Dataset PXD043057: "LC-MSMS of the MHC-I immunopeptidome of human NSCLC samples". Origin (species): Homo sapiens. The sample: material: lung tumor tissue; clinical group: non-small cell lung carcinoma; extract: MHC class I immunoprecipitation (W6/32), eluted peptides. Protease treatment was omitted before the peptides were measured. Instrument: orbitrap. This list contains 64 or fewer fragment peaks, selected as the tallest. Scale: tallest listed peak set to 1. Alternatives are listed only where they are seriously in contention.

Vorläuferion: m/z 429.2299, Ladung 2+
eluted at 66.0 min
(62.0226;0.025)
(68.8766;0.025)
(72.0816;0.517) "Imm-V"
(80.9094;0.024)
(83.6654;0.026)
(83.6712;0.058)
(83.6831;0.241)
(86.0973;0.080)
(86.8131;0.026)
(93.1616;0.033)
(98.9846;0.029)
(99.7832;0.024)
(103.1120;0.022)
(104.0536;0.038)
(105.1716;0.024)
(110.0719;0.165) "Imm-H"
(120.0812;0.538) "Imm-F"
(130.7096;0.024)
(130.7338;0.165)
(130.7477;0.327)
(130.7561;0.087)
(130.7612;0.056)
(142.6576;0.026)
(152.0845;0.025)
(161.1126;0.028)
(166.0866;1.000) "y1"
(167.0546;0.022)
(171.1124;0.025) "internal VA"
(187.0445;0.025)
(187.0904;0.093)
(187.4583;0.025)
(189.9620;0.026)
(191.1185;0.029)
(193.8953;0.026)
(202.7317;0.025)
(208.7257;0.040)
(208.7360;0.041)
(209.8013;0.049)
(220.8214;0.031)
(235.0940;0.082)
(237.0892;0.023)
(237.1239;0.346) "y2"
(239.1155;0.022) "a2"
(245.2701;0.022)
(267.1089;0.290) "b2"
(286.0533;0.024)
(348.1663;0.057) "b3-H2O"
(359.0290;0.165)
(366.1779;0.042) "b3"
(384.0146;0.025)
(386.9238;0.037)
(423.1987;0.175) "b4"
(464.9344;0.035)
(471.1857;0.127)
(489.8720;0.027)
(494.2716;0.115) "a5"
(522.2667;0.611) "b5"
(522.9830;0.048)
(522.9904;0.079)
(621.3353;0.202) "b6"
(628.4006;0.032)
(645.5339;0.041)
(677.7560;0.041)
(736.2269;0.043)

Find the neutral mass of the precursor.
Evaluating 2 × (m/z − 1.00728) gives 856.445 Da.

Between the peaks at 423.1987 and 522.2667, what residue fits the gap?
The residue matching the gap of 99.0680 is valine (V), residue mass 99.0684.

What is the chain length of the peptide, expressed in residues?
8 residues in total.

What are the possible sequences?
{"HEVGVVAF": 0.99}

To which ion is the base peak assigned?
m/z 166.0866 is identified as y1, representing the last residue (F), charge 1+.